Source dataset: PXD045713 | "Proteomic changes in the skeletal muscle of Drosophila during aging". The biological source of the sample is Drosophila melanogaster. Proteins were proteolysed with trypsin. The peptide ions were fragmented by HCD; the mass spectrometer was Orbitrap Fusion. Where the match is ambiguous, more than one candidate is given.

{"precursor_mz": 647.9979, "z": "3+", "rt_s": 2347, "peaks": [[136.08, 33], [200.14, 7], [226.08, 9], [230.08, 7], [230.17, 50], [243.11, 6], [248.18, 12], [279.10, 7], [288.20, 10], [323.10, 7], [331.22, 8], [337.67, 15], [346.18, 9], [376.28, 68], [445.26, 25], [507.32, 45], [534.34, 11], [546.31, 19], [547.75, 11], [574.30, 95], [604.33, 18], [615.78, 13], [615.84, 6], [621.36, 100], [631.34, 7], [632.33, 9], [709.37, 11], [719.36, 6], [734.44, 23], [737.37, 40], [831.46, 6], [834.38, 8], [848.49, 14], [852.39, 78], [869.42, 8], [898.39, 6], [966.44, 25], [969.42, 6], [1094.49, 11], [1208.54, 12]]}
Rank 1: [TMT6plex]-TNEYDNQNINMK[TMT6plex]
Chance of being right: 99%
Error: +2.6 ppm | Matched intensity: 83% | Bonds covered: 11 of 11 | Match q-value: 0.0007 | Measured neutral mass: 1940.972 Da
Fragment matches: 136.08 [imm Y]; 230.08 [internal-DN]; 230.17 [tag ion]; 243.11 [internal-NQ]; 279.10 [internal-YD]; 331.22 [b1]; 376.28 [y1]; 445.26 [b2]; 507.32 [y2]; 546.31 [a3]; 574.30 [b3]; 604.33 [y3-NH3]; 621.36 [y3]; 709.37 [a4]; 719.36 [b4-H2O]; 734.44 [y4]; 737.37 [b4]; 831.46 [y5-NH3]; 834.38 [b5-H2O]; 848.49 [y5]; 852.39 [b5]; 966.44 [b6]; 1094.49 [b7]; 1208.54 [b8]